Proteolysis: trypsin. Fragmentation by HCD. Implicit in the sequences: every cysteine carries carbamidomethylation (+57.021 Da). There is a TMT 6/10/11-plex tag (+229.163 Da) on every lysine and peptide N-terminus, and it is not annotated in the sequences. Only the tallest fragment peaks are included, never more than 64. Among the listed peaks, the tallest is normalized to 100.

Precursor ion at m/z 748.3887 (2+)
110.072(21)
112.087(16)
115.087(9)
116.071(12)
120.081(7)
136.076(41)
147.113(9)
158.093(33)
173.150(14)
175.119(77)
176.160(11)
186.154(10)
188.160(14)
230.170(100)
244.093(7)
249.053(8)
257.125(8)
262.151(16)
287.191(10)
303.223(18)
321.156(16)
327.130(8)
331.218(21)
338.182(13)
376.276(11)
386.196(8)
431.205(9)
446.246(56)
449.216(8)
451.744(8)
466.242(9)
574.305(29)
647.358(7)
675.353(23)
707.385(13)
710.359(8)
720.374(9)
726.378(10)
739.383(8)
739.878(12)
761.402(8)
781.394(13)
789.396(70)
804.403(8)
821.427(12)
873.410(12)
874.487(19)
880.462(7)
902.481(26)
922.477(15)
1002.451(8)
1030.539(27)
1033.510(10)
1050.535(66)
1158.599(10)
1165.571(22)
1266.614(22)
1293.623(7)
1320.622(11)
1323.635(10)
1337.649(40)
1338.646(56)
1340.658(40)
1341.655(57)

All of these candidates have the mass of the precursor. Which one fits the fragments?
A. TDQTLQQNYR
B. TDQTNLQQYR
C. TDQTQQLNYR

Which one? B, TDQTNLQQYR.

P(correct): 0.99
Assigned peaks: 175.119 y1 +R, 338.182 y2 +Y, 466.242 y3 +Q, 707.385 y5 +LQ, 821.427 y6 +N, 922.477 y7 +T, 1050.535 y8 +Q, 1165.571 y9 +D, 331.218 b1 +T, 446.246 b2 +D, 574.305 b3 +Q, 675.353 b4 +T, 789.396 b5 +N, 902.481 b6 +L, 1030.539 b7 +Q, 1158.599 b8 +Q, 158.093 y1-NH3, 321.156 y2-NH3, 449.216 y3-NH3, 804.403 y6-NH3, 1033.510 y8-NH3, 303.223 a1, 647.358 a4, 761.402 a5, 874.487 a6, 739.383 prec-H2O^2, 739.878 prec-NH3^2, 244.093 DQ internal, 257.125 QQ internal, 112.087 imm(R-NH3), 136.076 imm(Y), 230.170 tag ion